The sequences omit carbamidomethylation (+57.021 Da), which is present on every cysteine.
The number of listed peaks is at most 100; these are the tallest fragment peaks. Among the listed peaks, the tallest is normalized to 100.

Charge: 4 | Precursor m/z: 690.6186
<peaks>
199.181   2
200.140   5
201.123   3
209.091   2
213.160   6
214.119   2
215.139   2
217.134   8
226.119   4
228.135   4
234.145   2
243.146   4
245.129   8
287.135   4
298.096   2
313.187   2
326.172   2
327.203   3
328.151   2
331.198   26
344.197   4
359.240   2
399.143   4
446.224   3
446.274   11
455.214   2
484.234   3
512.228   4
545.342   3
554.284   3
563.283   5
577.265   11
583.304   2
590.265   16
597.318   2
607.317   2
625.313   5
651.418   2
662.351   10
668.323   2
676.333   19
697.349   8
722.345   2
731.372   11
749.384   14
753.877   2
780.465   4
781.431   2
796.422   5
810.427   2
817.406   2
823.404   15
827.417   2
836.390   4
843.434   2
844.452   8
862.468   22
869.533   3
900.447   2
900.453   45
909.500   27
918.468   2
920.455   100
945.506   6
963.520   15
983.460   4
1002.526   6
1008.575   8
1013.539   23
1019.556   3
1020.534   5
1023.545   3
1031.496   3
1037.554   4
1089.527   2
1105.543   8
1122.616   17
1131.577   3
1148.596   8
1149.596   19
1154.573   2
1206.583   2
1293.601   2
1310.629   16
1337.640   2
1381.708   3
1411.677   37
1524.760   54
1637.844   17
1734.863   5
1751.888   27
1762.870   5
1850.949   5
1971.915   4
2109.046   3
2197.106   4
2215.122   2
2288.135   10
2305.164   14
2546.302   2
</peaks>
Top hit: VLNKPVEEVNIITCHLGN(-nh3)GGSVSAIR
Confidence: 0.70
Precursor neutral mass: 2758.445 Da
Labelled peaks: 200.14 [internal LN-CO]; 213.16 [b(2)]; 214.12 [internal VN]; 215.14 [internal IT]; 228.14 [internal LN]; 243.15 [internal NK]; 298.10 [internal CH]; 326.17 [internal PVE]; 327.20 [b(3)]; 359.24 [y(3)]; 399.14 [internal TCH]; 446.27 [y(4)]; 455.21 [internal PVEE]; 512.23 [internal ITCH]; 545.34 [y(5)]; 554.28 [internal PVEEV]; 651.42 [b(6)]; 668.32 [internal PVEEVN]; 753.88 [y(15)-H2O++]; 780.47 [b(7)]; 810.43 [y(16)-H2O++]; 843.43 [y(9)]; 900.45 [y(10)]; 909.50 [b(8)]; 1008.58 [b(9)]; 1013.54 [y(11)]; 1122.62 [b(10)]; 1148.60 [b(22)-H2O++]; 1293.60 [y(13)-NH3]; 1310.63 [y(13)]; 1411.68 [y(14)]; 1524.76 [y(15)]; 1637.84 [y(16)]; 1734.86 [y(17)-NH3]; 1751.89 [y(17)]; 1850.95 [y(18)]; 2109.05 [y(20)]; 2197.11 [b(21)-H2O]; 2215.12 [b(21)]; 2288.14 [y(22)-NH3]; 2305.16 [y(22)]

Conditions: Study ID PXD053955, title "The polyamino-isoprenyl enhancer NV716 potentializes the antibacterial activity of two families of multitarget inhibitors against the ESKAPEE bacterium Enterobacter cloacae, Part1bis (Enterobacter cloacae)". The biological source of the sample is Enterobacter cloacae. The sample: strain: ATCC 23355; material: cell lysate; extract: streptavidin enrichment of click-labelled proteins. Digest: trypsin. Instrument for these spectra: Q Exactive Plus. Where isotope peaks gave a fragment's charge, it was converted to its singly charged m/z.